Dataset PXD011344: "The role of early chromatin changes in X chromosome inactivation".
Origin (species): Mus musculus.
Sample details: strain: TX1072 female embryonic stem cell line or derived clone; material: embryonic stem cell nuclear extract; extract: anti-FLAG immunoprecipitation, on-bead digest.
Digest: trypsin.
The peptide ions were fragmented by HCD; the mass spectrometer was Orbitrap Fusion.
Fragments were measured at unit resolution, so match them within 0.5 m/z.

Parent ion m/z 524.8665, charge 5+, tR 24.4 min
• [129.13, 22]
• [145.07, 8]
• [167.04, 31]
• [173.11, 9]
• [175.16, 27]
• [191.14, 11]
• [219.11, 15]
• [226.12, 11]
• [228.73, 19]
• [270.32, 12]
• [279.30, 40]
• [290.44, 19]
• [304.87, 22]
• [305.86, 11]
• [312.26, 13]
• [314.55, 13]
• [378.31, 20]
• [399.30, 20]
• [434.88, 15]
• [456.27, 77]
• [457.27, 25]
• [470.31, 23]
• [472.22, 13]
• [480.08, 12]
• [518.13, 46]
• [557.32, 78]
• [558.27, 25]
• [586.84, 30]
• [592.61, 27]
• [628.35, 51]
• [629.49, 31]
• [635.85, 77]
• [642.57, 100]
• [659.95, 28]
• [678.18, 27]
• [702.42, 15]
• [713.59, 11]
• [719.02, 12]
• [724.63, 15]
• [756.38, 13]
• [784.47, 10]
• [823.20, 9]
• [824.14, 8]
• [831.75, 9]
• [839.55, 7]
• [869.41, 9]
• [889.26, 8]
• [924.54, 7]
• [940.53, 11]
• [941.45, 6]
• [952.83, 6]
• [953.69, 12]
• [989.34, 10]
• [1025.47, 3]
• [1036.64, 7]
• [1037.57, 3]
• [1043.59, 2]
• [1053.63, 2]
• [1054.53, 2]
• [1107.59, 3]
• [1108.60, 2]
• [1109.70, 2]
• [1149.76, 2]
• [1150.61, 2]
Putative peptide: QMQTHFLALKEHLTNEAATGSHR
Estimated confidence: very likely, 90%
PTMs: none; Formula: C112H178N36O35S; Calculated monoisotopic mass: 2619.2976 Da; Mass error: -0.6 ppm; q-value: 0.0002; Protein match: Uveal autoantigen with coiled-coil domains and ankyrin repeats (Uaca, Q8CGB3); Position in protein: 520-542; Taxon: Mus musculus; Precursor neutral mass: 2619.296 Da; Order not shown by the fragments: Q1-L13, T14-A17
Peak assignments:
175.16 → y(1)
228.73 → y(4)++
279.30 → y(5)++
312.26 → y(2)
399.30 → y(3)
456.27 → y(4)
457.27 → y(4) 13C
472.22 → b(4)-NH3 or y(9)++
557.32 → y(5)
558.27 → y(5) 13C
628.35 → y(6)
756.38 → b(6)-NH3
869.41 → b(7)-NH3
940.53 → b(8)-NH3
941.45 → b(8)-NH3 13C
1025.47 → y(10)-H2O
1043.59 → y(10)
1053.63 → b(9)-NH3